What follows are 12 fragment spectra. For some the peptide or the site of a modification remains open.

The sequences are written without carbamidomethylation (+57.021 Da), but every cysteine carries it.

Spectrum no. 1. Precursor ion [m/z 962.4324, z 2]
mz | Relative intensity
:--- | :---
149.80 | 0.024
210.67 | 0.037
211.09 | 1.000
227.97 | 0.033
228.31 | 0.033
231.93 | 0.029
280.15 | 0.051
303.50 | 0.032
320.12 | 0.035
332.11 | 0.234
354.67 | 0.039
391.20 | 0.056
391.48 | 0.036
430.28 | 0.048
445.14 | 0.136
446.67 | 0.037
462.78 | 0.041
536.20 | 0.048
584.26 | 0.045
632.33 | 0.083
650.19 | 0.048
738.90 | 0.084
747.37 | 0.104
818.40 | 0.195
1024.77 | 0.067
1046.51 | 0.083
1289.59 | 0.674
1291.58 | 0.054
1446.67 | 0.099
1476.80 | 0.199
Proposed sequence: SEDFGVNEDLADSDARAL [90%]
Calculated monoisotopic mass: 1922.8494 Da; Precursor mass error: +0.5 ppm; Matched intensity: 41%; Specificity: one end was not made by the enzyme
Ions assigned:
430.28: y(4)
632.33: y(6)
747.37: y(7)
818.40: y(8)
1046.51: y(10)
1289.59: y(12)
332.11: b(3)
536.20: b(5)
320.12: int. DFG

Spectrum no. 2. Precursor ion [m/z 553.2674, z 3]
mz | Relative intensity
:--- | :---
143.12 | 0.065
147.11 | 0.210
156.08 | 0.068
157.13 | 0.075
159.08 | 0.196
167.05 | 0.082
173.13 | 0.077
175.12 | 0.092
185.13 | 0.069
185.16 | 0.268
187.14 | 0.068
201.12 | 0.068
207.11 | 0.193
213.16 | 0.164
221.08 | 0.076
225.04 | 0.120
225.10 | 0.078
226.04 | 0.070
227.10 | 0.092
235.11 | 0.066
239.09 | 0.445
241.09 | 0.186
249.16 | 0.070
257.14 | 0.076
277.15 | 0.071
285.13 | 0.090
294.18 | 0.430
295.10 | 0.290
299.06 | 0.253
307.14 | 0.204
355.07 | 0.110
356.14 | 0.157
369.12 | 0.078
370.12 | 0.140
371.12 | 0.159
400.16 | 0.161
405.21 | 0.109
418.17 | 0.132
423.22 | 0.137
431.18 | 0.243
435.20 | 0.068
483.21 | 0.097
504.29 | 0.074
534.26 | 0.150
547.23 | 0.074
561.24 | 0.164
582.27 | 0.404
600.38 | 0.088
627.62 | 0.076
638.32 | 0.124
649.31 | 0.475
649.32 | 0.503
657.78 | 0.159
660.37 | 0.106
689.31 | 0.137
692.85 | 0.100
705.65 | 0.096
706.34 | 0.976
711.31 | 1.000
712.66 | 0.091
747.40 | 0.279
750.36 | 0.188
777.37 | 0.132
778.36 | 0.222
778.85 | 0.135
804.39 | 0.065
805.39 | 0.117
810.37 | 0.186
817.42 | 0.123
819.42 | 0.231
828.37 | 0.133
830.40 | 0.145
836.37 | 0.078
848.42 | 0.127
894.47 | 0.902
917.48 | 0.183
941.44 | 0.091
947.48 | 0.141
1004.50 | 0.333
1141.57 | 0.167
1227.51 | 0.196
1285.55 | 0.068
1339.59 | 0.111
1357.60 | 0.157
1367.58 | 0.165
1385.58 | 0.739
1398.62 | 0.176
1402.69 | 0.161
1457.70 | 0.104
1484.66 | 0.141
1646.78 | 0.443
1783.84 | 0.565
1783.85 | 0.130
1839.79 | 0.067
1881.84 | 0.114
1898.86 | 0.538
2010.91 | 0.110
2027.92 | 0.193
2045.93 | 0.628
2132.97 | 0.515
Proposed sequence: LYAK(fo)TGDAVEFQCK [30%]
Ions assigned:
147.11: y(1)
307.14: y(2)
435.20: y(3)
582.27: y(4)
711.31: y(5)
810.37: y(6)
277.15: b(2)
504.29: b(4)
777.37: b(7)
848.42: b(8)
947.48: b(9)
418.17: y(3)-NH3
830.40: b(8)-H2O
249.16: a(2)

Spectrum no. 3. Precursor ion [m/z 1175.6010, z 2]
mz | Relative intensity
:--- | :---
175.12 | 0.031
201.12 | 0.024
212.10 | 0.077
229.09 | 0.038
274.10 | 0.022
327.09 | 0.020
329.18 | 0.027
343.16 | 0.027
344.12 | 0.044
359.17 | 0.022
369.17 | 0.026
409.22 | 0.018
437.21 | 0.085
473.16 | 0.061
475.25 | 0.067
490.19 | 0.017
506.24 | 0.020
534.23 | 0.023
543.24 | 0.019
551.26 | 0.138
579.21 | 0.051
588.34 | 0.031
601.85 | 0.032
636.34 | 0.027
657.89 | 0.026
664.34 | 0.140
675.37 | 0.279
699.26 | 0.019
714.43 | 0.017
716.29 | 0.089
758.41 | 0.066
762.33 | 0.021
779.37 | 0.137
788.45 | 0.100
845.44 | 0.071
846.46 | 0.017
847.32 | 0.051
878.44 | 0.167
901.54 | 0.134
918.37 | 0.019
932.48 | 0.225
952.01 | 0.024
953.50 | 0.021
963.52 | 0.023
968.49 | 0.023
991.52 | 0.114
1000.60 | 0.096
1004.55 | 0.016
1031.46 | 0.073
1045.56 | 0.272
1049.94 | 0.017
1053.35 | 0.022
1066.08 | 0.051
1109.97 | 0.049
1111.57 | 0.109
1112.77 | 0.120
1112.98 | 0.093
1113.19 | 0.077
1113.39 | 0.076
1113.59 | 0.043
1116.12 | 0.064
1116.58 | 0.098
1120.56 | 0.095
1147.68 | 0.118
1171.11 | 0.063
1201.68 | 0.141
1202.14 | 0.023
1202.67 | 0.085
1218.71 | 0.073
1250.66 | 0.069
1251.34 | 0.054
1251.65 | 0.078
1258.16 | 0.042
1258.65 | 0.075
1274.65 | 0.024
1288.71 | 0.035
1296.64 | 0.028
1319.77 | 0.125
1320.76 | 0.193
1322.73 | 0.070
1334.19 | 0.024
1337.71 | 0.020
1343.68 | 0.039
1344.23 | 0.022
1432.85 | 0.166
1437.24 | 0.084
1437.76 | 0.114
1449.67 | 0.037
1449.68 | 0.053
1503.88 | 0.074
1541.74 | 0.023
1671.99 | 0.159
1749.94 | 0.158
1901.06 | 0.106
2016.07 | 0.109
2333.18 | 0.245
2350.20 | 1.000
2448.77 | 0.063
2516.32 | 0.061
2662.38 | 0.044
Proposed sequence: NNN(deam)EKDMALTAFVLISLQEAK [70%] or N(deam)NNEKDMALTAFVLISLQEAK [20%] or NN(deam)NEKDMALTAFVLISLQEAK [10%]
Ions assigned, taking the likeliest candidate:
475.25: y(4)
588.34: y(5)
675.37: y(6)
788.45: y(7)
901.54: y(8)
1000.60: y(9)
1147.68: y(10)
1218.71: y(11)
1319.77: y(12)
1432.85: y(13)
1503.88: y(14)
1749.94: y(16)
229.09: b(2)
344.12: b(3)
473.16: b(4)
716.29: b(6)
847.32: b(7)
918.37: b(8)
1031.46: b(9)
1449.67: b(13)
201.12: y(2)-NH3
329.18: y(3)-H2O
1201.68: y(11)-NH3
327.09: b(3)-NH3
699.26: b(6)-NH3
2350.20: prec

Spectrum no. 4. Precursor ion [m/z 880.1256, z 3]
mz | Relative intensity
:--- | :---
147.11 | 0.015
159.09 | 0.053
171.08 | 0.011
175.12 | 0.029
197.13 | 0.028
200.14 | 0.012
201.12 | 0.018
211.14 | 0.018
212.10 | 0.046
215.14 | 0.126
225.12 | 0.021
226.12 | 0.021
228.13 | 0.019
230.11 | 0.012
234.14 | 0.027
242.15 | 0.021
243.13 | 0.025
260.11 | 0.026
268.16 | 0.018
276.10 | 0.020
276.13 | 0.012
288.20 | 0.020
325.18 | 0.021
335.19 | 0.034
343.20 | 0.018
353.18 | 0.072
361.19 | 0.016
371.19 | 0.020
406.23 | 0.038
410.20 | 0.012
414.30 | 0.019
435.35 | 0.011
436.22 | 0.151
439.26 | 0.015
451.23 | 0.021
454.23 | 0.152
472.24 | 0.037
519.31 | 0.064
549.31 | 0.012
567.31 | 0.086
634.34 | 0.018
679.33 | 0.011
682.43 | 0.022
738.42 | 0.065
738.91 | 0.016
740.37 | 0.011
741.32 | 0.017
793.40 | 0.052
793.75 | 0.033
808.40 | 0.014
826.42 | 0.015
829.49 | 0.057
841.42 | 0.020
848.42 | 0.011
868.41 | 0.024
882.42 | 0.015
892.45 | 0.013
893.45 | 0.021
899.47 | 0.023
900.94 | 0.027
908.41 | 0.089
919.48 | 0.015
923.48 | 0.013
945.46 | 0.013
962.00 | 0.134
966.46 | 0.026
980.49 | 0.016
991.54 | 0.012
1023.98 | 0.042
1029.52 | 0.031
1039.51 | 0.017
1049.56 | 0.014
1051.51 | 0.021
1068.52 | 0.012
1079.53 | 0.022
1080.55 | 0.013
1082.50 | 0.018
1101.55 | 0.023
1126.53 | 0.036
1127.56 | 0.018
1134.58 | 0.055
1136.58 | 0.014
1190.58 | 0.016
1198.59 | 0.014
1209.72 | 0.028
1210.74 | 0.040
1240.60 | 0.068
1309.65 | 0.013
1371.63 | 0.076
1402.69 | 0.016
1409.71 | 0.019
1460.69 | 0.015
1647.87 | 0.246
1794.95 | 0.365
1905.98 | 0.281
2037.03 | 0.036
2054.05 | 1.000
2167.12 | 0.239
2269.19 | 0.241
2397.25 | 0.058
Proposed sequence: EIQTLMQFGDTEIK(me)ATAIDIATSK [70%] or EIQTLMQFGDTE(me)IKATAIDIATSK [15%]
Ions assigned, taking the likeliest candidate:
147.11: y(1)
234.14: y(2)
335.19: y(3)
406.23: y(4)
519.31: y(5)
634.34: y(6)
738.42: y(14)^2+
1647.87: y(16)
1794.95: y(17)
962.00: y(18)^2+
2054.05: y(19)
2167.12: y(20)
1134.58: y(21)^2+
243.13: b(2)
371.19: b(3)
472.24: b(4)
1905.98: y(18)-NH3
2037.03: y(19)-NH3
225.12: b(2)-H2O
353.18: b(3)-H2O
454.23: b(4)-H2O
567.31: b(5)-H2O
826.42: b(7)-H2O
215.14: a(2)
343.20: a(3)
212.10: int. QT-H2O
230.11: int. QT
242.15: int. IQ
260.11: int. MQ
276.13: int. QF

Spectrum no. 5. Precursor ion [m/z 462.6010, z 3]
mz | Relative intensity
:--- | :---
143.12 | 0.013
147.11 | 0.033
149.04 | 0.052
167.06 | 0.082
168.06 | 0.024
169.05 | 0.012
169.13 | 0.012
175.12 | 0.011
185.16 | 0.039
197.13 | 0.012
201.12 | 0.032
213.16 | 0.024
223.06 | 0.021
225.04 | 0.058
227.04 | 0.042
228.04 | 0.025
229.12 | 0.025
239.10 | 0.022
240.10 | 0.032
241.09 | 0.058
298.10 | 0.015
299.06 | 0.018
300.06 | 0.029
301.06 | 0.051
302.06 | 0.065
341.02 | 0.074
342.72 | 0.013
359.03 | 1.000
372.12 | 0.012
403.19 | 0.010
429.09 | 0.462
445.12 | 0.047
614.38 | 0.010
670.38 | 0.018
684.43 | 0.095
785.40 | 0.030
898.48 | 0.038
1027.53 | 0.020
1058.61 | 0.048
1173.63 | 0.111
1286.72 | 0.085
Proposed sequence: VLDLELK(me)GDIEK [20%] or VLDLE(me)LKGDIEK [5%] or VLDLELKGDIE(me)K [5%]
Ions assigned, taking the likeliest candidate:
147.11: y(1)
1058.61: y(9)
1173.63: y(10)
1286.72: y(11)
213.16: b(2)
185.16: a(2)

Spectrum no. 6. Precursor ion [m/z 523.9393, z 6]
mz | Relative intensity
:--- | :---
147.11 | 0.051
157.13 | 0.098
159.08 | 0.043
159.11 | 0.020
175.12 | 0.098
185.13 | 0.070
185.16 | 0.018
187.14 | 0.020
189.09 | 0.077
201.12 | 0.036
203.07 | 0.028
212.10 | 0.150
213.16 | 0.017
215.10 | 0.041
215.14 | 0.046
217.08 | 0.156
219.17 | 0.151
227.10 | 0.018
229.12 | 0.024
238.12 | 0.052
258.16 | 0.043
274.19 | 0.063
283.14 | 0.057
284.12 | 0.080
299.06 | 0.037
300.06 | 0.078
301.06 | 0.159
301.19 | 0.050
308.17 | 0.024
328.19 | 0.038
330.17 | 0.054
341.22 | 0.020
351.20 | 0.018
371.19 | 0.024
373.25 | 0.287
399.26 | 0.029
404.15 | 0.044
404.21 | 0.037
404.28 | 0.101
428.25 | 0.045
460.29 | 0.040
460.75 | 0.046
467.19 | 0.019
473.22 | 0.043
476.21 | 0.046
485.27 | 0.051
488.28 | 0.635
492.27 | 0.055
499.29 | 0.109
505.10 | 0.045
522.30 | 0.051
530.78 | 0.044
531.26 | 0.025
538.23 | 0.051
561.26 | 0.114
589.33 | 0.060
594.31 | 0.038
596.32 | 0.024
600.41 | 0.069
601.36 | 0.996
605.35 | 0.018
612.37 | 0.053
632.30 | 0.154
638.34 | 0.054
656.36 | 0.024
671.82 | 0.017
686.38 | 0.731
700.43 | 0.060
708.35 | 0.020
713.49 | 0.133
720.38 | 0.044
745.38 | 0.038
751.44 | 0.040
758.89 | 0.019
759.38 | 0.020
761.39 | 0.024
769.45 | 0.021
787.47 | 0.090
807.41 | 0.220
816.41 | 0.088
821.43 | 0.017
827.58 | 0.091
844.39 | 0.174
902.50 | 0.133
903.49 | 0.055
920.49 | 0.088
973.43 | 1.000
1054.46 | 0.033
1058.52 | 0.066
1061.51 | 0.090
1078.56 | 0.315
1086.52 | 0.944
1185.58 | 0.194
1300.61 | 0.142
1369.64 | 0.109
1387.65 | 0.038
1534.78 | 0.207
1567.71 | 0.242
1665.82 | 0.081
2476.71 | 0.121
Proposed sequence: K(me)VADALTNAVAHVDDMPNALSALSDLHAHK [30%] or KVAD(me)ALTNAVAHVDDMPNALSALSDLHAHK [5%]
Ions assigned, taking the likeliest candidate:
147.11: y(1)
492.27: y(4)
605.35: y(5)
720.38: y(6)
807.41: y(7)
404.21: y(7)^2+
920.49: y(8)
460.75: y(8)^2+
1078.56: y(10)
596.32: y(11)^2+
428.25: b(4)
499.29: b(5)
612.37: b(6)
1534.78: b(15)
1665.82: b(16)
530.78: y(10)-H2O^2+
758.89: b(15)-H2O^2+
759.38: b(15)-NH3^2+

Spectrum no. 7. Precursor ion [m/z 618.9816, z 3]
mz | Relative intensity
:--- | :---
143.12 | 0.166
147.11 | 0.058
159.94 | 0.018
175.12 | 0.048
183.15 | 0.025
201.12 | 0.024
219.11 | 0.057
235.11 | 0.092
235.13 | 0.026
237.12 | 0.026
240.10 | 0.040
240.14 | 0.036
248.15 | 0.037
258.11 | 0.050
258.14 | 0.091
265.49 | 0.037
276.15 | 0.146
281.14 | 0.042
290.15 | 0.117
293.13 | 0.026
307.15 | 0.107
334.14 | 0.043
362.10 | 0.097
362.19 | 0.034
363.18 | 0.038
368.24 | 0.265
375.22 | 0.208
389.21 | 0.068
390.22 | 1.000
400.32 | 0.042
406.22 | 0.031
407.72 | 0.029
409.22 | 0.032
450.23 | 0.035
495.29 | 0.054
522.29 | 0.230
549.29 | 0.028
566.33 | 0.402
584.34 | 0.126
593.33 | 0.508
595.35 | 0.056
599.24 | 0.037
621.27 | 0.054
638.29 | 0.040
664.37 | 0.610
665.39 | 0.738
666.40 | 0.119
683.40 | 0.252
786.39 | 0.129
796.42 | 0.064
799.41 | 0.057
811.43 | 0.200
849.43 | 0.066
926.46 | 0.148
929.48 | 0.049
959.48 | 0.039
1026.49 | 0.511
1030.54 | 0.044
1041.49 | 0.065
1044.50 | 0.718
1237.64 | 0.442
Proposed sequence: EQLK(me)AVMDDFAAFVEK [85%]
Calculated monoisotopic mass: 1853.9233 Da; Precursor mass error: -0.2 ppm; Matched intensity: 64%
Ions assigned:
147.11: y(1)
276.15: y(2)
375.22: y(3)
522.29: y(4)
593.33: y(5)
664.37: y(6)
811.43: y(7)
406.22: y(7)^2+
926.46: y(8)
1041.49: y(9)
799.41: y(14)^2+
258.11: b(2)
584.34: b(5)
683.40: b(6)
929.48: b(8)
1044.50: b(9)
258.14: y(2)-H2O
240.10: b(2)-H2O
495.29: b(4)-H2O
248.15: b(4)-H2O^2+
566.33: b(5)-H2O
665.39: b(6)-H2O
796.42: b(7)-H2O
1026.49: b(9)-H2O
219.11: int. FA
290.15: int. FAA
334.14: int. DFA
362.10: int. MDD

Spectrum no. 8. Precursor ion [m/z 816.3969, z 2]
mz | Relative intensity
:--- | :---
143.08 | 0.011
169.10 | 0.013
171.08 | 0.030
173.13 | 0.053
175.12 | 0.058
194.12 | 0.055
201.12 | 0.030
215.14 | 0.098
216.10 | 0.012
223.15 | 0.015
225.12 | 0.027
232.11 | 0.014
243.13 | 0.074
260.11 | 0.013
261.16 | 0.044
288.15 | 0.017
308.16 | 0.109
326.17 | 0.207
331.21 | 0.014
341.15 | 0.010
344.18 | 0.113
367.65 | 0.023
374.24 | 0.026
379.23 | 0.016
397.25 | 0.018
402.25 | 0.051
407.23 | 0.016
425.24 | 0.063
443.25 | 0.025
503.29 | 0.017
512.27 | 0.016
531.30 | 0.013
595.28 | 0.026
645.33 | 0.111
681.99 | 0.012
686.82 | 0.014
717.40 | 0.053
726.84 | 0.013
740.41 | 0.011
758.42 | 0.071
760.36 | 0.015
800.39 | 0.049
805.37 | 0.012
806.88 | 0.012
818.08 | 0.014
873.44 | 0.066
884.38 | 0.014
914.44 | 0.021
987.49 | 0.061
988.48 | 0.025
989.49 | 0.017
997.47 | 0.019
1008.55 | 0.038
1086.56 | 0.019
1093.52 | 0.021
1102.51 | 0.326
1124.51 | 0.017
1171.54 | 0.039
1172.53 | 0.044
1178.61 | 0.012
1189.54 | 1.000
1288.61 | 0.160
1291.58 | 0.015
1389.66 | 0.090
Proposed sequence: ELTVSN(deam)NDINEAGVR [70%] or ELTVSNN(deam)DINEAGVR [25%]
Ions assigned, taking the likeliest candidate:
175.12: y(1)
331.21: y(3)
402.25: y(4)
531.30: y(5)
645.33: y(6)
758.42: y(7)
873.44: y(8)
987.49: y(9)
1102.51: y(10)
1189.54: y(11)
595.28: y(11)^2+
1288.61: y(12)
1389.66: y(13)
243.13: b(2)
344.18: b(3)
443.25: b(4)
740.41: y(7)-H2O
1171.54: y(11)-H2O
1172.53: y(11)-NH3
686.82: y(13)-NH3^2+
225.12: b(2)-H2O
326.17: b(3)-H2O
425.24: b(4)-H2O
512.27: b(5)-H2O
215.14: a(2)
173.13: int. TV-CO
201.12: int. TV
288.15: int. TVS

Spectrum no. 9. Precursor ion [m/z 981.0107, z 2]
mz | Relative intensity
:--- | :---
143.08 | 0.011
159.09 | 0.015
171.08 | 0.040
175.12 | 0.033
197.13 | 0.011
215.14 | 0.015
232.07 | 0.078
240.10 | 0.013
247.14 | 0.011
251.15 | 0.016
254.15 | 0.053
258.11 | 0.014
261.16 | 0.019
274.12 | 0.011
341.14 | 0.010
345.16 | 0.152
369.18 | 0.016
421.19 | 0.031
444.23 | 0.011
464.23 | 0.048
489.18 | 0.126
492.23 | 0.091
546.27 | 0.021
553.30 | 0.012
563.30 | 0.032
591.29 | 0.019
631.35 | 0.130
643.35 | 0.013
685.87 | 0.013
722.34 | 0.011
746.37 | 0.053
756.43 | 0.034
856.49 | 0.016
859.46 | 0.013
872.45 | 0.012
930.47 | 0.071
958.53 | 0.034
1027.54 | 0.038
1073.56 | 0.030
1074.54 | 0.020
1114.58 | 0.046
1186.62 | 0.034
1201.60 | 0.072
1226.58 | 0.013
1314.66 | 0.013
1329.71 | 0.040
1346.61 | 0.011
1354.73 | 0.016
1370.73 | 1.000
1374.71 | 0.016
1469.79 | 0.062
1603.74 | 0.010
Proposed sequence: ACLFVPSIDVLN(deam)QNTLR [95%]
Calculated monoisotopic mass: 1960.0088 Da; Precursor mass error: -1.0 ppm; Matched intensity: 69%
Ions assigned:
175.12: y(1)
631.35: y(5)
746.37: y(6)
859.46: y(7)
958.53: y(8)
1073.56: y(9)
1370.73: y(12)
685.87: y(12)^2+
1469.79: y(13)
232.07: b(2)
345.16: b(3)
492.23: b(4)
591.29: b(5)
464.23: a(4)
563.30: a(5)
197.13: int. VP
215.14: int. TL
247.14: int. FV
261.16: int. LF
274.12: int. CL
421.19: int. CLF

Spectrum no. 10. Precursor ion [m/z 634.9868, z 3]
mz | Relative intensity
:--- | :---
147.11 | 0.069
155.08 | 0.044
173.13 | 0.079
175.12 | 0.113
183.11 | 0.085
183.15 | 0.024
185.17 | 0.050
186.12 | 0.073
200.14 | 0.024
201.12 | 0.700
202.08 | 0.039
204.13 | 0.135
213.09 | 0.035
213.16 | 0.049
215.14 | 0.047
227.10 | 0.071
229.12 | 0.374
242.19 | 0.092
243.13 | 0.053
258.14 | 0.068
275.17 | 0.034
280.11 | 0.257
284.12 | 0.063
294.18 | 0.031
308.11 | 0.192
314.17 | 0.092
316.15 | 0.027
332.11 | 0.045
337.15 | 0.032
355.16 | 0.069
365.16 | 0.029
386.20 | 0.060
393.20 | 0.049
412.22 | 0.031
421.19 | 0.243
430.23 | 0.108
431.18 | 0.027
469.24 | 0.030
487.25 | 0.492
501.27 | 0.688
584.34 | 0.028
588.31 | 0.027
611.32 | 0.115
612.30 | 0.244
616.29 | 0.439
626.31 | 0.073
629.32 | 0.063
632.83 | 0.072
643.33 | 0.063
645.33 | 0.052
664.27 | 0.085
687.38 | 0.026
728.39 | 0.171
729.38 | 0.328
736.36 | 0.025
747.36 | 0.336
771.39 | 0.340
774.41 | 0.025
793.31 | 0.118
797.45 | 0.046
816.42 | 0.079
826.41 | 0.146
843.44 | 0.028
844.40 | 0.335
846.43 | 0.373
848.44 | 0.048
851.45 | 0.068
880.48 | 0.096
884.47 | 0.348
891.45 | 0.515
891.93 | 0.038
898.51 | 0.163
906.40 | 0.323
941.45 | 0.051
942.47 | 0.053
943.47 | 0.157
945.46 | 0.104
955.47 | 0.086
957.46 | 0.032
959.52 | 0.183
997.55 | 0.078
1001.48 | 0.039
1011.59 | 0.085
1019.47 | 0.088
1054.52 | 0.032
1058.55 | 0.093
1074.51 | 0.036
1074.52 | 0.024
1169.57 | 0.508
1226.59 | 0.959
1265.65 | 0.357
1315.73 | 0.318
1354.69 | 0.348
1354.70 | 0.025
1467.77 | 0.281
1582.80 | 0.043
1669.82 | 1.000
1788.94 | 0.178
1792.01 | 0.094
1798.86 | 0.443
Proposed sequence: KLEEE(me)QIILEDQNCK [10%] or KLEE(me)EQIILEDQNCK [10%] or KLE(me)EEQIILEDQNCK [10%]
Ions assigned, taking the likeliest candidate:
147.11: y(1)
421.19: y(3)
664.27: y(5)
793.31: y(6)
906.40: y(7)
1019.47: y(8)
242.19: b(2)
643.33: b(5)
771.39: b(6)
386.20: b(6)^2+
884.47: b(7)
997.55: b(8)
1354.70: b(11)
1001.48: y(8)-H2O
626.31: b(5)-NH3
629.32: prec-NH3^3+

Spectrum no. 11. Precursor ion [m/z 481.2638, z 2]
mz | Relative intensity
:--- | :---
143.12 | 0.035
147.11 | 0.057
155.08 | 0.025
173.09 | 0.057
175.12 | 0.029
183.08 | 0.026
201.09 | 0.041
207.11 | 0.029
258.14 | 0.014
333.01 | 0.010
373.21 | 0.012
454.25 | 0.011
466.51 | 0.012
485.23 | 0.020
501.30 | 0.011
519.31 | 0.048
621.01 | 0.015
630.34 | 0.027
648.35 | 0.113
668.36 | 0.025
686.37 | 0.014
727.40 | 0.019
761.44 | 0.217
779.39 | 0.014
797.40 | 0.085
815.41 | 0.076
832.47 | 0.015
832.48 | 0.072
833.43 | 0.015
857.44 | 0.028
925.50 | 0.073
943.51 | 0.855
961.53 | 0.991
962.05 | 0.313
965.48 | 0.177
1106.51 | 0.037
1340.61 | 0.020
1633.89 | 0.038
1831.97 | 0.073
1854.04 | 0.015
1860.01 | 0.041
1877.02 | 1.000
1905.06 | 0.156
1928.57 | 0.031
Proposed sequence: EALEK(me)TEK [70%]
Ions assigned:
147.11: y(1)
519.31: y(4)
648.35: y(5)
761.44: y(6)
832.48: y(7)
201.09: b(2)
686.37: b(6)
815.41: b(7)
258.14: y(2)-H2O
501.30: y(4)-H2O
630.34: y(5)-H2O
183.08: b(2)-H2O
668.36: b(6)-H2O
797.40: b(7)-H2O
173.09: a(2)

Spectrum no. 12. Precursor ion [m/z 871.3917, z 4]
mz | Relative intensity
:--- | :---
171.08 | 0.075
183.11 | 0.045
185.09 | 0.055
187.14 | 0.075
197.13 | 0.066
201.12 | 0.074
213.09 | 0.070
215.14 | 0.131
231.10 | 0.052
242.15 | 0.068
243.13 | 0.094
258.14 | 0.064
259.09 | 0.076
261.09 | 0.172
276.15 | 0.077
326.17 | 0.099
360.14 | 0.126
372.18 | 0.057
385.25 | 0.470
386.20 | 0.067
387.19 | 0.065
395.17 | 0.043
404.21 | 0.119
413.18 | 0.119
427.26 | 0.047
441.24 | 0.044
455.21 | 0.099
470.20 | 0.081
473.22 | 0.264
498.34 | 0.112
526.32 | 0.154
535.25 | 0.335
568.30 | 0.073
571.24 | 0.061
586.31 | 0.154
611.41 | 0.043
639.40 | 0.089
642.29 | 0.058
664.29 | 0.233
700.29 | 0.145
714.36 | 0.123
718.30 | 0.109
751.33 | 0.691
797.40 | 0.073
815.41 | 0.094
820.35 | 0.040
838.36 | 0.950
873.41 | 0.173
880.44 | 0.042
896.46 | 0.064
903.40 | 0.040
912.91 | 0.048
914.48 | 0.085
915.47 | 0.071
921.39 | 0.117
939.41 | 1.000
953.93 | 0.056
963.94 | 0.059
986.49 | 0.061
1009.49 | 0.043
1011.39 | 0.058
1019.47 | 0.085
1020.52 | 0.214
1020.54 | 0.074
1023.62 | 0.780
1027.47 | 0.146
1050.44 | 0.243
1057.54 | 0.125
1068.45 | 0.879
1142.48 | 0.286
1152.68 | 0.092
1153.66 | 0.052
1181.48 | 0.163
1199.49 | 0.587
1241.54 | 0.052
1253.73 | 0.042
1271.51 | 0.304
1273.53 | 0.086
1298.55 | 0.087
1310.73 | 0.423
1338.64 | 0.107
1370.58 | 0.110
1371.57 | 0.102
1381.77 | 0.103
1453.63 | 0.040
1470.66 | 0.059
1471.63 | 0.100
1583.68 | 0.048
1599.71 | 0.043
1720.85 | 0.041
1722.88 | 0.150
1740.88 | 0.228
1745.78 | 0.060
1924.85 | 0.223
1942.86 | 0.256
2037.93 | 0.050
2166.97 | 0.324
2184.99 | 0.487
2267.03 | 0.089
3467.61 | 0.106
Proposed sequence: LTEELQTVEN(deam)GYHDNPTLEVMETSSEMQEK [75%] or LTEELQTVENGYHDN(deam)PTLEVMETSSEMQEK [15%]
Ions assigned, taking the likeliest candidate:
276.15: y(2)
404.21: y(3)
535.25: y(4)
664.29: y(5)
751.33: y(6)
838.36: y(7)
939.41: y(8)
1068.45: y(9)
1199.49: y(10)
1298.55: y(11)
215.14: b(2)
473.22: b(4)
586.31: b(5)
714.36: b(6)
815.41: b(7)
914.48: b(8)
1942.86: b(17)
2184.99: b(19)
258.14: y(2)-H2O
386.20: y(3)-H2O
387.19: y(3)-NH3
820.35: y(7)-H2O
921.39: y(8)-H2O
1050.44: y(9)-H2O
1181.48: y(10)-H2O
197.13: b(2)-H2O
326.17: b(3)-H2O
455.21: b(4)-H2O
568.30: b(5)-H2O
797.40: b(7)-H2O
896.46: b(8)-H2O
1924.85: b(17)-H2O
2037.93: b(18)-H2O
1019.47: b(18)-H2O^2+
2166.97: b(19)-H2O
2267.03: b(20)-NH3
187.14: a(2)
183.11: int. TV-H2O
201.12: int. TV
213.09: int. TE-H2O
231.10: int. TE
242.15: int. LQ
243.13: int. EL
261.09: int. ME
360.14: int. TEE
372.18: int. EEL
441.24: int. PTLE

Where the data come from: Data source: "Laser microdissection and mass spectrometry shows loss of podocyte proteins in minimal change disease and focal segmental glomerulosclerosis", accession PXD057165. The sample derives from Homo sapiens. FFPE kidney sections on PEN slides, deparaffinized; glomeruli laser-microdissected; proteins extracted by heating at 98°C in Tris/zwittergent, reduced with TCEP, alkylated with iodoacetamide, digested with trypsin/LysC; label-free LC-MS/MS on Q Exactive. Protein digestion was performed with trypsin. Acquired on Q Exactive.